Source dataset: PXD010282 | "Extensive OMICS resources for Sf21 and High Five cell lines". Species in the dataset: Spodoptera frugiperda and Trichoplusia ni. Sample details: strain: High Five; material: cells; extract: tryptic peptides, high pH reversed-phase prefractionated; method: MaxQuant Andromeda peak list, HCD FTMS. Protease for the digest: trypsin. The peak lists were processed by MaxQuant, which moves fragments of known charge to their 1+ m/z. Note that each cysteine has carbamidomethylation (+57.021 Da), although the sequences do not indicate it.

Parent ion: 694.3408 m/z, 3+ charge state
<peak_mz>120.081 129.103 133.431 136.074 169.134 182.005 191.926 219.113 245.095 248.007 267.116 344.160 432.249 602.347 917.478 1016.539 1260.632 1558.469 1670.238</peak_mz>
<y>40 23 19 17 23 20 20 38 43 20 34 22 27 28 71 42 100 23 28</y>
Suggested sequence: YMSSGPVVPM[+15.9949]VWEGLN[+0.9840]AVK
Estimated confidence: moderate, 70%
Also possible: YMSSGPVVP[+15.9949]MVWEGLN[+0.9840]AVK - very weak, 15%
The peaks do not settle the modification site.
Labelled peaks for the first candidate:
* 129.10 = y1-18
* 136.07 = imm Y
* 245.10 = int. PM[+15.9949]
* 267.12 = a2
* 432.25 = y4
* 602.35 = y6
* 917.48 = y8
* 1016.54 = y9
* 1260.63 = y11